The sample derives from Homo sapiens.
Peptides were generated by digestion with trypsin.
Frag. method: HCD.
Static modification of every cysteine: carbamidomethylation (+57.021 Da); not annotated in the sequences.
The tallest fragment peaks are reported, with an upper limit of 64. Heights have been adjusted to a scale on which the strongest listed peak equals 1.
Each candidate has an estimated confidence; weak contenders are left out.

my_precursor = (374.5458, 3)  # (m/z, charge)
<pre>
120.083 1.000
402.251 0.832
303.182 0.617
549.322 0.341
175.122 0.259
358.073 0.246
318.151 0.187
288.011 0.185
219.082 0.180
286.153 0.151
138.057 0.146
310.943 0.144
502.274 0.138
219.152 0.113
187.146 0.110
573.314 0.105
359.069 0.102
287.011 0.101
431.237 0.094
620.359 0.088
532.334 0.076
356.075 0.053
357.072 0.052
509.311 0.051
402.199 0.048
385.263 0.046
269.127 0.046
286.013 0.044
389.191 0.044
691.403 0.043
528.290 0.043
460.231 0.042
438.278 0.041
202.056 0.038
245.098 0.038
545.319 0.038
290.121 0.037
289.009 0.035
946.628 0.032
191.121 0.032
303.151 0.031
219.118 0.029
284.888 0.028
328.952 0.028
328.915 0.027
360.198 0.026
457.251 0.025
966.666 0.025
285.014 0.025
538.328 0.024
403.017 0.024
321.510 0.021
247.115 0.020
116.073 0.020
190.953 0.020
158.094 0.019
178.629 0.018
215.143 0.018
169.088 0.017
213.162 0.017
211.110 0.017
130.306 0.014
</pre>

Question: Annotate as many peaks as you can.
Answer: y1 175.122, y2 303.182, y3 402.251, y4 549.322, y5 620.359, y6 691.403, b2 219.082, b3 318.151, b4 431.237, b5 502.274, b6 573.314, y1-NH3 158.094, y2-NH3 286.153, b5-CH4SO 438.278, b6-CH4SO 509.311, a6 545.319, internal AF-CO 191.121, internal VL 213.162, internal AF 219.118, internal M(ox)V 247.115, internal M(ox)VL 360.198, immonium F 120.083

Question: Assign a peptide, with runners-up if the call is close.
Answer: AM(ox)VLAAFVQR
ID confidence: 99%
Not ruled out: -

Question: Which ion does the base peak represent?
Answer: m/z 120.083, ion immonium F, the immonium ion of phenylalanine.

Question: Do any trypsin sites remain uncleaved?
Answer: Missed cleavages: none.

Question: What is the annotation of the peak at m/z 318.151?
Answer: You are looking at b3 at m/z 318.151, which corresponds to the first 3 residues (AMV), charge 1+.

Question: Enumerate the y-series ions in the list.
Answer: y1, y2, y3, y4, y5 and y6.